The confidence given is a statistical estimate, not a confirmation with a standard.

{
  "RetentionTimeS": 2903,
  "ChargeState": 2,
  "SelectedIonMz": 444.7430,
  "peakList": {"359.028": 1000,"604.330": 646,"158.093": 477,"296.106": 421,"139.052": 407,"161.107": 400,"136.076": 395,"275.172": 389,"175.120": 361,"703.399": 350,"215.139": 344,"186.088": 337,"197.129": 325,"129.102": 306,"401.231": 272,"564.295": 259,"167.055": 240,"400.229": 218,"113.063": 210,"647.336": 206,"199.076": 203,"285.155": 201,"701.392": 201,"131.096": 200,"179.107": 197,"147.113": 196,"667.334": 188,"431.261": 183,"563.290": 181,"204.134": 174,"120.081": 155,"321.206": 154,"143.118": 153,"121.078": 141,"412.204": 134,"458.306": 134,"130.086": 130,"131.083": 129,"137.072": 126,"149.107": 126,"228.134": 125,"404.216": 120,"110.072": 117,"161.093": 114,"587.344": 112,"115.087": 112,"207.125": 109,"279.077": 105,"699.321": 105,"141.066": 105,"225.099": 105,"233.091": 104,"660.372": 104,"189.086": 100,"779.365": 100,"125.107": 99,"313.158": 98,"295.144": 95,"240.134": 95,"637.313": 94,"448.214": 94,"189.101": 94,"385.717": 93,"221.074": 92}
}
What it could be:
1) NAVSLEGAK (confidence 95%)
Elemental formula: C37H65N11O14 | Share of listed intensity explained: 24% | Bond coverage: 5 of 8 | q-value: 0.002 | Source protein: Phosphoribulokinase (LOC112295939, A0A2K1IYD5) | Position in protein: 417-425 | Organism: Physcomitrium patens | Measured neutral mass: 887.471 Da | Residues the ladder does not order: N1-A2, S4-L5, G7-A8
Assigned peaks:
- 129.10: y1-H2O
- 130.09: y1-NH3
- 147.11: y1
- 158.09: a2
- 186.09: b2
- 275.17: y3
- 285.16: b3
- 404.22: y4
- 604.33: y6
- 703.40: y7

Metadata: The sample was taken from Physcomitrium patens. Protein cleavage by trypsin. Acquired on Q Exactive with HCD.